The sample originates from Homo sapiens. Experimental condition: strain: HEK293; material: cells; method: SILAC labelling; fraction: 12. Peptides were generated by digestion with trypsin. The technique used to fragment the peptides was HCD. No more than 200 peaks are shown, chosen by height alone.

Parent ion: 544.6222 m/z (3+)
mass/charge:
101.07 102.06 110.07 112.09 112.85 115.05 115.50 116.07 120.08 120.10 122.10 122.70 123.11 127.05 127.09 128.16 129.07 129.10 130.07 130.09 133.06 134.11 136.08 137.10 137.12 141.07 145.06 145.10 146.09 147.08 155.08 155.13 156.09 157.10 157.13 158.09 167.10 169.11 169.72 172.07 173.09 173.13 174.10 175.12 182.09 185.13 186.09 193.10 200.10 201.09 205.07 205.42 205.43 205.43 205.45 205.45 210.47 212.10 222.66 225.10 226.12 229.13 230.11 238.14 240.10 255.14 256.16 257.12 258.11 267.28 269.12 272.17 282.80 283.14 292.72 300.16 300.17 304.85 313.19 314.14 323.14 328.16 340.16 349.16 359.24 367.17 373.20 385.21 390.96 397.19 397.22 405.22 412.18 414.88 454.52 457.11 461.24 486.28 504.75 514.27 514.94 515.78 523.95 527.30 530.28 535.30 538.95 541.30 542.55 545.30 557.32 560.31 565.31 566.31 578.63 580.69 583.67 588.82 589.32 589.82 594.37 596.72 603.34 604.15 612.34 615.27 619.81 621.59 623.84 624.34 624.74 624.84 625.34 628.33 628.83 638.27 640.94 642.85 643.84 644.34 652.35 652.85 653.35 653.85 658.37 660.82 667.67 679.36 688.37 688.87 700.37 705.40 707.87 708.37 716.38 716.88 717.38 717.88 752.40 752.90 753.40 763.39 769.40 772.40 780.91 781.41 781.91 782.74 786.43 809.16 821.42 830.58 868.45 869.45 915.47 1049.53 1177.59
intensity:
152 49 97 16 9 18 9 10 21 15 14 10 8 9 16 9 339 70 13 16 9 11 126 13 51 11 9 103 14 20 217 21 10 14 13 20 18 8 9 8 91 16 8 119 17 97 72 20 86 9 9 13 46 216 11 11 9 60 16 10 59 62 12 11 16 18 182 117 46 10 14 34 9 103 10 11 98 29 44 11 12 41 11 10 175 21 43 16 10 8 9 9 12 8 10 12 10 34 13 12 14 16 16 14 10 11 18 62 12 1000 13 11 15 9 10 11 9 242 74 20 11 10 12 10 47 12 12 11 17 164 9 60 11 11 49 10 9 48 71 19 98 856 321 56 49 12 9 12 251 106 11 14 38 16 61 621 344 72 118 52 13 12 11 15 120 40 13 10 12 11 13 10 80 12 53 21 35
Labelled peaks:
y1 +R: 175.12
y2 +P: 272.17
y10(2+): 588.82
y11(2+) +Q: 652.85
y12(2+) +Q: 716.88
y13(2+) +A: 752.40
y14(2+) +G: 780.91
b2 +AG: 129.07
b3 +A: 200.10
b4 +Q: 328.16
y1-NH3: 158.09
y2-NH3: 255.14
y11-H2O(2+): 643.84
y12-H2O(2+): 707.87
y14-NH3(2+): 772.40
b3-H2O: 182.09
a2: 101.07
a4: 300.17
precursor-NH3(3+): 538.95
internal QP: 226.12
internal QQ-CO: 229.13
internal QQ: 257.12
immonium R-NH3: 112.09
b2 isotope: 130.07
y10(2+) isotope: 589.32
y10(2+) 2nd isotope: 589.82
y11-H2O(2+) isotope: 644.34
y11(2+) isotope: 653.35
y11(2+) 2nd isotope: 653.85
y12-H2O(2+) isotope: 708.37
y12(2+) isotope: 717.38
y12(2+) 2nd isotope: 717.88
y13(2+) isotope: 752.90
y13(2+) 2nd isotope: 753.40
y14(2+) isotope: 781.41
y14(2+) 2nd isotope: 781.91
Shortlist:
1) AGAQQPLPQPQ(deam)SRPR (prob. 50%)
2) AGAQQPLPQ(deam)PQSRPR (prob. 35%)
Localization is not certain.
Organism: Homo sapiens; Measured neutral mass: 1630.845 Da